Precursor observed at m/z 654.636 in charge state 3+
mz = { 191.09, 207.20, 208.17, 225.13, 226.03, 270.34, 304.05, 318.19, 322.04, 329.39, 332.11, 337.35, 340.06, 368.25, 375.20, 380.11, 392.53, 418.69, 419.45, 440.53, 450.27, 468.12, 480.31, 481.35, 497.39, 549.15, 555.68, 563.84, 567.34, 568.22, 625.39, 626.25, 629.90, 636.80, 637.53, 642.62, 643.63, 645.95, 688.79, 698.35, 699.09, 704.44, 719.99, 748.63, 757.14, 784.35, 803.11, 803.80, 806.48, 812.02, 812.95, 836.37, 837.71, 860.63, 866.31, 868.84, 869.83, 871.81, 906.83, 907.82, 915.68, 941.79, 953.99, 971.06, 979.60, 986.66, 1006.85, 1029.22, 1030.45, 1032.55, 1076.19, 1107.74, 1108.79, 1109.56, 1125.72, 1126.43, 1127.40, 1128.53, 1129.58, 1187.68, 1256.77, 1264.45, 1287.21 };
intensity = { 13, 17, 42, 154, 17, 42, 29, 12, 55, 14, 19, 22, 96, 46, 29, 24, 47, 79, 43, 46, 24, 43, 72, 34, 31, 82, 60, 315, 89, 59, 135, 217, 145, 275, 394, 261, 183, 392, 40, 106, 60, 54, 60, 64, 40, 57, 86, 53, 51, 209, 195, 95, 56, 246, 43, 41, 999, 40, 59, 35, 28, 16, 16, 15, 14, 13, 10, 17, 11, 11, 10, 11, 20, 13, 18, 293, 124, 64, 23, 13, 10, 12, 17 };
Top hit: SHDGAVHK[+4.0251]PYNC[+57.0215]SHC[+57.0215]GK[+4.0251]
Conf.: almost certain, 99%
Runners-up: none close
Elemental formula: C80H112[2H]8N28O26S2 | Calculated mass: 1960.8872 Da | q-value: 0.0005 | Protein: Myc-associated zinc finger protein (MAZ, P56270) | Taxon: Homo sapiens | Precursor neutral mass: 1960.886 Da | Order not fixed by the main ion series: S1-H2, G4-A5, P9-Y10, N11-H14, G16-K17
Fragment annotation:
208.17: y2
225.13: b2
322.04: b3-18
340.06: b3
368.25: y3
418.69: b8(2+)
468.12: b5
549.15: b6-18 or b10(2+)
563.84: y9(2+)
567.34: b6
629.90: y10(2+)
698.35: y11(2+)
803.11: y14-18(2+)
812.02: y14(2+)
836.37: b8
860.63: y15-18(2+)
866.31: y7
869.83: y15(2+)
1126.43: y9
1127.40: y9 iso1

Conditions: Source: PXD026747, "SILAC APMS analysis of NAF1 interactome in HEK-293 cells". Species of origin: Homo sapiens. Conditions of this sample: strain: Flp-In T-REx 293; material: cells; time: 3 h induction. Enzymatic digestion was performed using trypsin. The measurements were made on LTQ Orbitrap Elite. Fragment masses are of low resolution, good to about 0.5 m/z.